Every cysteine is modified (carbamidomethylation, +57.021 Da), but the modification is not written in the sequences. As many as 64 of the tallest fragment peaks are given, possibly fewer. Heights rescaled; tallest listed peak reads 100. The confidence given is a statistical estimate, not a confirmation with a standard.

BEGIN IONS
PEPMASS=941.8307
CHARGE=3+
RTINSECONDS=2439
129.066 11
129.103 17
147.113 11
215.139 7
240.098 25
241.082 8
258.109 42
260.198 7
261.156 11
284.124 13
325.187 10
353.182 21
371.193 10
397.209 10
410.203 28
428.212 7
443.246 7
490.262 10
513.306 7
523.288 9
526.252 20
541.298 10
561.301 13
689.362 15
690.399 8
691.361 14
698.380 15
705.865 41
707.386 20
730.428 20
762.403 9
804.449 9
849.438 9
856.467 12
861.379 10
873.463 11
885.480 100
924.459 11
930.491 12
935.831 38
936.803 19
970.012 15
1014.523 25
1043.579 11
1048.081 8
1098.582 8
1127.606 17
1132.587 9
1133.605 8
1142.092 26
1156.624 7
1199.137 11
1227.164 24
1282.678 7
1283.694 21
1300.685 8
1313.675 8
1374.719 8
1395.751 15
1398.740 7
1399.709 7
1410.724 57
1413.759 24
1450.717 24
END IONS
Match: EQLGLSTGEKEKLPGELEPVQATQNK
Confidence: 99%
Modified residues: none
Monoisotopic mass: 2822.4662 Da
Error: +1.5 ppm
Bonds covered: 16 of 25
Protein: Eukaryotic translation initiation factor 3 subunit G (EIF3G, O75821)
Peak labels: 147.11 is y1; 261.16 is y2; 490.26 is y4; 561.30 is y5; 689.36 is y6; 885.48 is y8; 443.25 is y8^2; 1014.52 is y9; 1127.61 is y10; 1313.68 is y12; 1410.72 is y13; 705.87 is y13^2; 762.40 is y14^2; 1098.58 is y20^2; 1142.09 is y21^2; 1283.69 is y24^2; 258.11 is b2; 371.19 is b3; 428.21 is b4; 541.30 is b5; 1300.69 is b12; 1413.76 is b13; 707.39 is b13^2; 970.01 is b18^2; 129.10 is y1-H2O; 240.10 is b2-H2O; 241.08 is b2-NH3; 353.18 is b3-H2O; 410.20 is b4-H2O; 523.29 is b5-H2O; 1395.75 is b13-H2O; 698.38 is b13-H2O^2; 513.31 is a5; 935.83 is p-H2O^3; 284.12 is internal-PGE; 325.19 is internal-PVQ; 397.21 is internal-LPGE; 526.25 is internal-PGELE

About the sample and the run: Derived from Homo sapiens. Fragmentation was done with HCD.